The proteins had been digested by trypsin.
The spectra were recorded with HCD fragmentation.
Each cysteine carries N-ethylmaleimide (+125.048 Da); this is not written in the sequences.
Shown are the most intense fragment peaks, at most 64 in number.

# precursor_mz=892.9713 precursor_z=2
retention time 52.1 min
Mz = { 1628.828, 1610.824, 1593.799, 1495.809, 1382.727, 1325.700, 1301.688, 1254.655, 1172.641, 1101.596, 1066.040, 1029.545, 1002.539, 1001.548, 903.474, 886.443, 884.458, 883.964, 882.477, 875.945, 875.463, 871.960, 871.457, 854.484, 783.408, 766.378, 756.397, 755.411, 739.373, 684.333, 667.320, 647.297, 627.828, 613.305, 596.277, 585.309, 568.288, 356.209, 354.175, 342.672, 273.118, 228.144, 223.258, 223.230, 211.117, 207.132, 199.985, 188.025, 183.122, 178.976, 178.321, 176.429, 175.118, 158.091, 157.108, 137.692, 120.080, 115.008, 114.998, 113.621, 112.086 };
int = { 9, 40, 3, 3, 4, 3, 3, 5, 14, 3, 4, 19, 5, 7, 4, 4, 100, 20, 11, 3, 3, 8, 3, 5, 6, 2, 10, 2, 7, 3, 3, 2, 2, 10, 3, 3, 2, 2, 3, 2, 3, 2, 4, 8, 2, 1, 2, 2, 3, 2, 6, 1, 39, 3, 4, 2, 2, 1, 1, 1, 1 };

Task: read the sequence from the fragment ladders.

Precursor m/z 892.9713, charge 2+, neutral mass 1783.928 Da.

y series, read from the C-terminus, starting from water plus a proton (19.018):
y1 175.118: +156.100 = R
y? 756.397: +581.279 = a gap that this step does not resolve
y? 903.474: +147.077 = F
y? 1002.539: +99.065 = V
y? 1101.596: +99.057 = V
y? 1172.641: +71.045 = A
y? 1301.688: +129.047 = E
y? 1628.828: +327.140 = a mass that would fit C(+125.05) + V
Whole peptide (MH+) minus the last y ion: 156.11 = R

b series from the N-terminal end, starting value H+ (1.007):
b2 228.144: +227.137 = a mass that would fit A + R, or L/I + N, or Q + V
b3 356.209: +128.065 = Q
b5 613.305: +257.096 = a mass that would fit E + Q
b6 684.333: +71.028 = A
b7 783.408: +99.075 = V
b8 882.477: +99.069 = V
b9 1029.545: +147.068 = F
b? 1254.655: +225.110 = a mass that would fit P + Q
b? 1325.700: +71.045 = A
b? 1382.727: +57.027 = G
b? 1495.809: +113.082 = L/I
b? 1610.824: +115.015 = D
Spacing between the final b ion and MH+ minus water: 156.10 = R

b 228.144 plus y 1628.828 differs from the neutral mass plus two protons by 71.03 = A
b 356.209 plus y 1301.688 differs from the neutral mass plus two protons by 128.05 = Q

So far the sequence reads RAQQEAVVF(225.110 Da)AGLDR, with masses in place of the unread parts. Mass does not tell L from I, so L stands for either.

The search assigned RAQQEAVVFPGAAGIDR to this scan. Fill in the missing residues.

PGA accounts for the 225.110 gap (calc. 225.111).
Calculated mass 1783.933 Da; observed 1783.928 Da.

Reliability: very high
Matched peaks:
| m/z | ion |
|---|---|
| 884.458 | prec-NH3 2+ |
| 1610.824 | b16 |
| 175.118 | y1 |
| 883.964 | prec-H2O 2+ |
| 1029.545 | b9 |
| 1172.641 | y12 |
| 882.477 | b8 |
| 756.397 | y8 |
| 613.305 | b5 |
| 1628.828 | y16 |
| 1001.548 | a9 |
| 739.373 | y8-NH3 |
| 783.408 | b7 |
| 854.484 | a8 |
| 1002.539 | y10 |
| 1254.655 | b12 |
| 886.443 | y9-NH3 |
| 157.108 | y1-H2O |
| 903.474 | y9 |
| 1382.727 | b14 |
| 684.333 | b6 |
| 1593.799 | b16-NH3 |
| 1101.596 | y11 |
| 1325.700 | b13 |
| 667.320 | b6-NH3 |
| 1495.809 | b15 |
| 354.175 | internal-PGAAG |
| 585.309 | y6-NH3 |
| 273.118 | y2-NH3 |
| 158.091 | y1-NH3 |
| 1301.688 | y13 |
| 596.277 | b5-NH3 |
| 766.378 | b7-NH3 |
| 755.411 | a7 |
| 356.209 | b3 |
| 627.828 | b12 2+ |
| 211.117 | b2-NH3 |
| 228.144 | b2 |
| 120.080 | imm F |
| 112.086 | imm R-NH3 |